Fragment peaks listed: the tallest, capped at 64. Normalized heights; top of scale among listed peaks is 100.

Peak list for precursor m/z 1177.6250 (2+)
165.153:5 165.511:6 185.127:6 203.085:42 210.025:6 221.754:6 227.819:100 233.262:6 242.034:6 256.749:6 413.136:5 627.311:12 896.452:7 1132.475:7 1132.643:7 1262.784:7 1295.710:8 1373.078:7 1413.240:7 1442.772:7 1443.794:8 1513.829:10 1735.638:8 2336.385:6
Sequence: VGNLEQSLAFYTEVLGMTLLR
Confidence: about even
Observed mass: 2353.235 Da
Ion assignments:
y10	1132.643
y11	1295.710
y12	1442.772
y13	1513.829

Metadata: Enzymatic digestion was performed using trypsin. Mass spectrometer used: Orbitrap Exploris 240.